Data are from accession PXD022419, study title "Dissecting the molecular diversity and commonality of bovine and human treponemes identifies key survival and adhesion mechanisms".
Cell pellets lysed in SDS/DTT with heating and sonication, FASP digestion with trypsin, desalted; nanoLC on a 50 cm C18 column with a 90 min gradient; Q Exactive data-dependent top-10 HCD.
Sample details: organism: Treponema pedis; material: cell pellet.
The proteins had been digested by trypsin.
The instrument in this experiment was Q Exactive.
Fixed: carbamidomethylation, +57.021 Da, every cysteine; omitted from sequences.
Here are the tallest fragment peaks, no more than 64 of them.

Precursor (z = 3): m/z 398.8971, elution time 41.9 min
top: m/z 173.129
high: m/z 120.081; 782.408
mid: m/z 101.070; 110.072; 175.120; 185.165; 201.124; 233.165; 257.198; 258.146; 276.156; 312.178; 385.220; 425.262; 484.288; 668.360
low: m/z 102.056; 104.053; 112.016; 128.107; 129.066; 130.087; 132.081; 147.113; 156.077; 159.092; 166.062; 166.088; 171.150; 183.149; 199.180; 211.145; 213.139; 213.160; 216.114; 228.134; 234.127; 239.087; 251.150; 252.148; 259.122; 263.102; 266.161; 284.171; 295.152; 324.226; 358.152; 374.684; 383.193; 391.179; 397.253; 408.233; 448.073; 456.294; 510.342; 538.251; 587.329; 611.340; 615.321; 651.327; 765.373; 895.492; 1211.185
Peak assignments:
m/z 110.072: immonium H
m/z 159.092: immonium W
m/z 173.129: a2
m/z 175.120: y1
m/z 185.165: internal VL-CO
m/z 201.124: b2
m/z 213.160: internal VL
m/z 228.134: internal LN
m/z 251.150: internal IH
m/z 295.152: y2-NH3
m/z 312.178: y2
m/z 358.152: internal NGW
m/z 383.193: y6-NH3^2
m/z 408.233: y3-NH3
m/z 425.262: y3
m/z 611.340: y4
m/z 651.327: y5-NH3
m/z 668.360: y5
m/z 765.373: y6-NH3
m/z 782.408: y6
m/z 895.492: y7
Peptide call: TVVLNGWIHR
Match probability: 99%
PTMs: none; Calculated mass: 1193.6669 Da; Mass error: +2.1 ppm; Bond coverage: 8 of 9; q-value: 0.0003; Protein: Aspartate--tRNA(Asp/Asn) ligase (aspS, S6A155); Measured neutral mass: 1193.669 Da; Residues whose order the peaks leave open: T1-V2
Likely co-fragmented peptide: IRDVMEEPLIIHK [z=4] - y1 147.113, y2 284.171, b3 385.220, y3 397.253, b4 484.288, y4 510.342